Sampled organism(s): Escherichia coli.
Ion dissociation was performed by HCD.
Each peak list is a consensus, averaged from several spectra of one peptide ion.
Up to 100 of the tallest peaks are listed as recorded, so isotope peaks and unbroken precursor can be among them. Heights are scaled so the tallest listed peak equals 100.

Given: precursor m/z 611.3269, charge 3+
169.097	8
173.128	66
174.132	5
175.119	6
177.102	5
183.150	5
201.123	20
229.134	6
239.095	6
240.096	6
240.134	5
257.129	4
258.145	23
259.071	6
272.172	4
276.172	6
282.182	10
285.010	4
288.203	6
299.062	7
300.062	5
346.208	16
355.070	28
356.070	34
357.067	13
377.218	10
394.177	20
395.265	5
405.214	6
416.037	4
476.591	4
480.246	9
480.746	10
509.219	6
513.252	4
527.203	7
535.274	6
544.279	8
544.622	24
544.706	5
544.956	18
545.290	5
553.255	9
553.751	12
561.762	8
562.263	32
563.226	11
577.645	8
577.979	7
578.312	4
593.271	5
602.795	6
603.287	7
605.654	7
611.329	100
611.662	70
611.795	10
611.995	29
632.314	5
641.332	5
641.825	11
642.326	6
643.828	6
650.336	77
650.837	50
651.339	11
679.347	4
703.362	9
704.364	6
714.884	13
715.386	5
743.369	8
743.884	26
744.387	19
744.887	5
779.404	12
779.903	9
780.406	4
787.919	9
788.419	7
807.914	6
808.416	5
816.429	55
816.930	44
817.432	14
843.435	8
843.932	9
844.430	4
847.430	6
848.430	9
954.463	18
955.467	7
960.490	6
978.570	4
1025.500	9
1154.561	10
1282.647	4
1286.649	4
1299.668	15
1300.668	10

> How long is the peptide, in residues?
18 amino acid residues.

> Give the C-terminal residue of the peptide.
The residue is lysine (K).

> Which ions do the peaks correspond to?
346.208 = y3, 1299.668 = y13, 650.336 = y13 2+, 787.919 = y15 2+, 816.429 = y16 2+, 544.622 = y16 3+, 577.645 = y17 3+, 201.123 = b2, 258.145 = b3, 405.214 = b4, 743.884 = b15 2+, 779.404 = b16 2+, 843.435 = b17 2+, 1282.647 = y13-NH3, 641.332 = y13-H2O 2+, 641.825 = y13-NH3 2+, 807.914 = y16-NH3 2+, 240.134 = b3-H2O, 173.128 = a2, 377.218 = a4, 605.654 = p-NH3 3+, 611.329 = p 3+, 169.097 = internal PA, 276.172 = internal FK, 174.132 = a2 isotope, 544.956 = y16 3+ isotope, 545.290 = y16 3+ 2nd isotope, 577.979 = y17 3+ isotope, 578.312 = y17 3+ 2nd isotope, 611.662 = p 3+ isotope, 611.995 = p 3+ 2nd isotope, 642.326 = y13-NH3 2+ isotope, 650.837 = y13 2+ isotope, 651.339 = y13 2+ 2nd isotope, 744.387 = b15 2+ isotope, 744.887 = b15 2+ 2nd isotope, 779.903 = b16 2+ isotope, 780.406 = b16 2+ 2nd isotope, 788.419 = y15 2+ isotope, 808.416 = y16-NH3 2+ isotope, 816.930 = y16 2+ isotope, 817.432 = y16 2+ 2nd isotope, 843.932 = b17 2+ isotope, 844.430 = b17 2+ 2nd isotope, 1300.668 = y13 isotope

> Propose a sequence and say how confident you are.
TVGFKPAGGVRTAEDAQK [0.99]